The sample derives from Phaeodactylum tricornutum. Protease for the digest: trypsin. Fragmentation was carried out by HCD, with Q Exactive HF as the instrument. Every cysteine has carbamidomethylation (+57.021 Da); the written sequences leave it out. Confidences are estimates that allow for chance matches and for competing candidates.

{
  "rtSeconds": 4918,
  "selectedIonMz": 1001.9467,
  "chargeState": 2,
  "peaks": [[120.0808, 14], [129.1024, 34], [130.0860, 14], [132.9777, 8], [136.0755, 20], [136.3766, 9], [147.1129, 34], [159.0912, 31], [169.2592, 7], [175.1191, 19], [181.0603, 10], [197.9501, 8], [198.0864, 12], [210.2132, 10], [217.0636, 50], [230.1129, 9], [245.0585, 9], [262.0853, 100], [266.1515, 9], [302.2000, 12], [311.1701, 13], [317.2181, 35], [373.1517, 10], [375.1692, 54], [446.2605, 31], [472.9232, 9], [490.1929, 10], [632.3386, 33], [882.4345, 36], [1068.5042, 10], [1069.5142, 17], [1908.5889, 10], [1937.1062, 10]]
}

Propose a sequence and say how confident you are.
M[Oxidation]NIDTDTQWSYWEGIK (prob. 99%)

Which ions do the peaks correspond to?
129.1024,y1-H2O
130.0860,y1-NH3
136.0755,immonium Y
147.1129,y1
159.0912,immonium W
198.0864,b2-CH4SO
230.1129,internal TQ
245.0585,b2-NH3
262.0853,b2
311.1701,b3-CH4SO
317.2181,y3
373.1517,internal WEG
375.1692,b3
446.2605,y4
490.1929,b4
632.3386,y5
882.4345,y7
1068.5042,y8

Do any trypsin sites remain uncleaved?
Missed sites: 0.

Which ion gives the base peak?
The peak at m/z 262.0853 belongs to b2, i.e. the first 2 residues (MN), charge 1+.